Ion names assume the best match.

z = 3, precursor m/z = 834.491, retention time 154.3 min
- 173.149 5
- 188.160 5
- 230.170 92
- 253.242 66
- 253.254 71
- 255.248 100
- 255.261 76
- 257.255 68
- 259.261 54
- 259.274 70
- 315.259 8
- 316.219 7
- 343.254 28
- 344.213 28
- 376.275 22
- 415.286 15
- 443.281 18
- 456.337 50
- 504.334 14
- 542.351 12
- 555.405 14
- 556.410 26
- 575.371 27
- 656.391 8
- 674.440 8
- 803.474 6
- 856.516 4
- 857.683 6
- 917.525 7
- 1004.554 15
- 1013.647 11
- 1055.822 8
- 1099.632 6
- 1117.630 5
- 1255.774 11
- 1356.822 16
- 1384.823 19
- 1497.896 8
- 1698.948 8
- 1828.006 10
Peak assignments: intact tag (230.170), a1 (316.219), b1 (344.213), y1 (376.275), a2 (415.286), b2 (443.281), y2 (504.334), b3 (542.351), y3 (575.371), b4 (656.391), y4 (674.440), y5 (803.474), y6 (917.525), y7 (1004.554), b5 (1013.647), y8-H2O (1099.632), y8 (1117.630), b7 (1255.774), a8 (1356.822), b8 (1384.823), b9 (1497.896), b12 (1828.006)
Peptide call: (+229.16)-NVVNK(+229.16)LEEISNEVAQK(+229.16) - firm, 99%
Mods: a TMT 6/10/11-plex tag on the N-terminus, a TMT 6/10/11-plex tag on K5 and a TMT 6/10/11-plex tag on K16; Formula: C101[13C]12H192N25[15N]3O34; Theoretical neutral mass: 2500.4469 Da; Share of listed intensity explained: 35%; Protein's organism: Mytilus galloprovincialis; Order not shown by the fragments: L6-E7

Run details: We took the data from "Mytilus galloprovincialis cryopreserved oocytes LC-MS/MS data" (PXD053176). Taxon: Mytilus galloprovincialis. Sample details: material: oocytes; multiplexed conditions: seawater control, DMSO 1.5 M, ethylene glycol 1.5 M, each cryoprotectant with flash freezing or monitored slow freezing; fraction: 6. Digestion enzyme: trypsin. These spectra were measured on LTQ Orbitrap Elite.